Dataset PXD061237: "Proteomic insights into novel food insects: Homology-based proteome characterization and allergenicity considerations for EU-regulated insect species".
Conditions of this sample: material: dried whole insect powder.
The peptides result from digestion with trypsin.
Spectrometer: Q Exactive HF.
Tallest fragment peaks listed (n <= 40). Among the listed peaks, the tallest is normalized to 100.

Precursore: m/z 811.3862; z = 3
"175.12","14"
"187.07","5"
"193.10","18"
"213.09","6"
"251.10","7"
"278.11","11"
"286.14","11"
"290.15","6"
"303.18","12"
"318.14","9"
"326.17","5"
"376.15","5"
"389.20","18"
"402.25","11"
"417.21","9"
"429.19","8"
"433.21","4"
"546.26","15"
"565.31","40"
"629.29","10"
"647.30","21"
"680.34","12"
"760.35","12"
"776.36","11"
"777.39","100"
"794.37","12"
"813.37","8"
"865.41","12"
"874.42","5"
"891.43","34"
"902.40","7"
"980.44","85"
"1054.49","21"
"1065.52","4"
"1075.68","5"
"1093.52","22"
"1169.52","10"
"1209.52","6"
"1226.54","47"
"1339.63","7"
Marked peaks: y1 +R = 175.12, y2 +Q = 303.18, y3 +V = 402.25, y4 +Y = 565.31, y5 +D = 680.34, y6 +P = 777.39, y6 2+ = 389.20, y7 +N = 891.43, y8 +Y = 1054.49, y9 +D = 1169.52, y10 +G = 1226.54, y11 +L = 1339.63, b2 +[Carbamidomethyl]-YP = 318.14, b3 +V = 417.21, b4 +E = 546.26, b5 +T = 647.30, b6 +F = 794.37, b7 +A = 865.41, b8 +D = 980.44, b9 +L = 1093.52, y6-NH3 = 760.35, y10-NH3 = 1209.52, b5-H2O = 629.29, b6-H2O = 776.36, a1 = 193.10, a2 = 290.15, a9 = 1065.52, internal AD = 187.07, internal PD = 213.09, internal YN = 278.11, internal LGD = 286.14, internal PVE = 326.17, internal PDY = 376.15
Call: [Carbamidomethyl]-YPVETFADLLGDYNPDYVQR [75%]